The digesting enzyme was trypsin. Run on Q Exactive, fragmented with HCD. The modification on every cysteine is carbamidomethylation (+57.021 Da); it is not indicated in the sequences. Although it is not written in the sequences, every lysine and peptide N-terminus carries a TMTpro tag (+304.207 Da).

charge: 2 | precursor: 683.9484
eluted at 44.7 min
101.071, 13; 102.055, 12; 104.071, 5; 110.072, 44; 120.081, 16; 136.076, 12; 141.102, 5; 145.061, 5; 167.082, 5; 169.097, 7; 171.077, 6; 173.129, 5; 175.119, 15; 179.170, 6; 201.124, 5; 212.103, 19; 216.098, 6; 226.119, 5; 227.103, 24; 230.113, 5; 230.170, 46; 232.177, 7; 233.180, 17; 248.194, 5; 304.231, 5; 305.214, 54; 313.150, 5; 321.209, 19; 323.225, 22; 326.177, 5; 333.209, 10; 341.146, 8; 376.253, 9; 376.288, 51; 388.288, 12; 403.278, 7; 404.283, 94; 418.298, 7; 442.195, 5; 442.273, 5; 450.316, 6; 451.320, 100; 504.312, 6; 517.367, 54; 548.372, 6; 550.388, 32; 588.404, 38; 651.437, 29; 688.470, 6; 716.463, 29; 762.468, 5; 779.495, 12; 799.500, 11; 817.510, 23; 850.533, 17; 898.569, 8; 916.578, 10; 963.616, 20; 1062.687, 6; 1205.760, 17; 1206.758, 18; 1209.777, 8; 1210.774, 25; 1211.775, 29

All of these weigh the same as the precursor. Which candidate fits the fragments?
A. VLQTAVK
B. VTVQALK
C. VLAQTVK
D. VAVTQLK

C - VLAQTVK.

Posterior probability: 99%
Identified fragments: 101.07 Q immonium, 173.13 TV-CO internal, 201.12 TV internal, 212.10 QT-H2O internal, 230.11 QT internal, 305.21 whole tag, 376.29 a1, 404.28 b1, 451.32 y1, 517.37 b2, 550.39 y2, 588.40 b3, 651.44 y3, 688.47 a4, 716.46 b4, 762.47 y4-NH3, 779.50 y4, 799.50 b5-H2O, 817.51 b5, 850.53 y5, 898.57 b6-H2O, 916.58 b6, 963.62 y6